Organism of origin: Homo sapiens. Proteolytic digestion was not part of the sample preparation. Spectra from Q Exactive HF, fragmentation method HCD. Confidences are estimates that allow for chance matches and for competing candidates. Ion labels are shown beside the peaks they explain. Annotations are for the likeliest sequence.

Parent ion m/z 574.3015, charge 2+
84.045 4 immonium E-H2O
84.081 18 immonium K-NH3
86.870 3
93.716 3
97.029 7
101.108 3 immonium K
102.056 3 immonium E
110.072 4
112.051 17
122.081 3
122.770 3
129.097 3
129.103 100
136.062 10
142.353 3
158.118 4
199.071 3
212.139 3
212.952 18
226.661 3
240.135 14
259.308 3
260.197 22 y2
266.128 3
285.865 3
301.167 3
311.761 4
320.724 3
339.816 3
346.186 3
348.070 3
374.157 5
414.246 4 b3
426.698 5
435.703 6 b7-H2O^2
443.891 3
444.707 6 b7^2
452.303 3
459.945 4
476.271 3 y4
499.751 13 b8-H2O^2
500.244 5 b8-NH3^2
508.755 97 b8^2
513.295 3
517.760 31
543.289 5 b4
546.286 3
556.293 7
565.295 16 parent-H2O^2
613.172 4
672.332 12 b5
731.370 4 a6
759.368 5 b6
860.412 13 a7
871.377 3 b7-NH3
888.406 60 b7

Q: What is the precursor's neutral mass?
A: 1146.588 Da, obtained as 2 × (m/z − 1.00728).

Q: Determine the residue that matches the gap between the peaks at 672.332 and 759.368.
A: Taking the difference yields 87.036, in agreement with serine (S), residue mass 87.032.

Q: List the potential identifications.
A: REKEESEKL
Confidence: 0.99
Other candidates: none